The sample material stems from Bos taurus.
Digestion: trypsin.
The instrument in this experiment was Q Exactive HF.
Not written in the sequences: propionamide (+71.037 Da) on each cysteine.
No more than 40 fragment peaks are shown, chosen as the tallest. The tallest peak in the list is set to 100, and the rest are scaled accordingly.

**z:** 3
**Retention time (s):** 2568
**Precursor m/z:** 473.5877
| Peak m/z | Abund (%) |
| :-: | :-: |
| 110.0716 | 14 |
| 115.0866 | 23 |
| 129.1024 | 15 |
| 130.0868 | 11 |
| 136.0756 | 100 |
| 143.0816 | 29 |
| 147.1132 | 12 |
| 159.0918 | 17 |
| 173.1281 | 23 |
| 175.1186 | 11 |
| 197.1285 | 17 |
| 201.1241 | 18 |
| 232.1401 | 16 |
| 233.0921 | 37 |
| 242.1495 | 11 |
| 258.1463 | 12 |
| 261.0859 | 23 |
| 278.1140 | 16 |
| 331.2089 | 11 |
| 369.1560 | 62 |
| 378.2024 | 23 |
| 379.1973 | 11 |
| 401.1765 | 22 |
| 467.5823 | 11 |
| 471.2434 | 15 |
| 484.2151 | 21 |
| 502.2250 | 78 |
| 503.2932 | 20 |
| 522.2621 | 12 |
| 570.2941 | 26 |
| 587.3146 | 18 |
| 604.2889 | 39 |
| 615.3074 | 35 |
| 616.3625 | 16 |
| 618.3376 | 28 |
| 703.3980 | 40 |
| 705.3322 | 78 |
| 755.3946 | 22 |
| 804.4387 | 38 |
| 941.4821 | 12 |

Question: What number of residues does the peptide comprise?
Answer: Residues: 12.

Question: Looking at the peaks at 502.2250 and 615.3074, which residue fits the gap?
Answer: Between the peaks lies a gap of 113.0824, matching leucine or isoleucine (L/I), for which the residue mass is 113.0841.

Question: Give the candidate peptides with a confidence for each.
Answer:
* RN[+0.9840]ETLTSLNLEK: 98%

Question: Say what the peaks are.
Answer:
| m/z | ion |
|---|---|
| 129.10 | y1-H2O |
| 130.09 | y1-NH3 |
| 147.11 | y1 |
| 258.15 | y2-H2O |
| 401.18 | b3 |
| 467.58 | p-H2O+++ |
| 484.22 | b4-H2O |
| 502.23 | b4 |
| 587.31 | a5 |
| 615.31 | b5 |
| 616.36 | y5 |
| 703.40 | y6 |
| 804.44 | y7 |

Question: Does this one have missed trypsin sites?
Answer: Count: 1. Location: after R1.

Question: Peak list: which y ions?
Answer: y1, y5, y6 and y7.